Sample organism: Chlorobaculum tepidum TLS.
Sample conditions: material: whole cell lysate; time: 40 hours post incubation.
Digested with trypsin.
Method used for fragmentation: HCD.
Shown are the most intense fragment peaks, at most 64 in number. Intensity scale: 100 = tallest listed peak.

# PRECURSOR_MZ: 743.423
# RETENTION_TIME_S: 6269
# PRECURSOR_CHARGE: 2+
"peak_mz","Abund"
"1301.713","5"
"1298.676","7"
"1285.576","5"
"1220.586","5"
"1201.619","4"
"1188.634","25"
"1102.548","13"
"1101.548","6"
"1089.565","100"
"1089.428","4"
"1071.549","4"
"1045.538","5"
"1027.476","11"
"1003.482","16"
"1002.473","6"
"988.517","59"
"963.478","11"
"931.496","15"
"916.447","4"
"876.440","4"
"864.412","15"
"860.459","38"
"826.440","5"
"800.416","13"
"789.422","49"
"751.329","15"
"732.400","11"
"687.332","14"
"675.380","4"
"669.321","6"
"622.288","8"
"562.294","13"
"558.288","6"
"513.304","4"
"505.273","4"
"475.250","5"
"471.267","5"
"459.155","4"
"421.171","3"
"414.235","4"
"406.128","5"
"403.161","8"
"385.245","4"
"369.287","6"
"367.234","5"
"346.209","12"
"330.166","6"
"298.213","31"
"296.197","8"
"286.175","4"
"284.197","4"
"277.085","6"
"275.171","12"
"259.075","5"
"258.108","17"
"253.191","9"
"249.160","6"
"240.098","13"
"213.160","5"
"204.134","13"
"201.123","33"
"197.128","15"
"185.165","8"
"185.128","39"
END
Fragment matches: 185.128 b2, 185.165 int LV-CO, 213.160 int LV, 284.197 int ALV, 298.213 b3, 385.245 int ALVT, 505.273 y5, 562.294 y6, 675.380 y7, 732.400 y8, 789.422 y9, 860.459 y10, 931.496 y11, 988.517 y12, 1071.549 y13-H2O, 1089.565 y13, 1188.634 y14, 1301.713 y15
Top hit: IALVTGAAGGIGSATAR [firm]
Modifications: none
Molecular formula: C63H112N20O21
Calculated monoisotopic mass: 1484.8311 Da
Intensity explained: 52%
Taxon: Chlorobaculum tepidum
Probably co-isolated: TVEQYIEM(+15.99)EAAGK, 2+, precursor 742.85. Ions: 201.123 b2, 204.134 y2, 275.171 y3, 330.166 b3, 346.209 y4, 475.250 y5, 622.288 y6, 751.329 y7, 864.412 y8, 1027.476 y9